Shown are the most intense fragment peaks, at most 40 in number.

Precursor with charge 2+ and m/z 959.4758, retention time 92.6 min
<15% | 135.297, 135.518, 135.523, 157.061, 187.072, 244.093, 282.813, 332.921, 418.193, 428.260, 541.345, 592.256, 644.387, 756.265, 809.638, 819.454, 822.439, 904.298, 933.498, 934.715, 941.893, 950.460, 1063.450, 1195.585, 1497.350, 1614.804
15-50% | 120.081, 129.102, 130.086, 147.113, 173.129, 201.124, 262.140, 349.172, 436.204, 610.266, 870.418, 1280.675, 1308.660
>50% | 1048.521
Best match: SLARLMFNDFLSSSSDK (confidence 0.99)
Mods: none | Calculated monoisotopic mass: 1916.9302 Da | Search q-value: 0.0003 | Taxon: Mus musculus
Peaks accounted for: [(120.081, "F immonium"), (129.102, "y1-H2O"), (130.086, "y1-NH3"), (147.113, "y1"), (173.129, "a2"), (201.124, "b2"), (262.140, "y2"), (349.172, "y3"), (418.193, "y4-H2O"), (428.260, "b4"), (436.204, "y4"), (541.345, "b5"), (592.256, "y6-H2O"), (610.266, "y6"), (819.454, "b7"), (870.418, "y8"), (933.498, "b8"), (950.460, "parent-H2O++"), (1048.521, "b9"), (1195.585, "b10")]

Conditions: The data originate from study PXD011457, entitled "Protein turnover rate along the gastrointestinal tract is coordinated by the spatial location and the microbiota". Organism of origin: Mus musculus. Protein digestion was performed with trypsin. The experiment used HCD for fragmentation.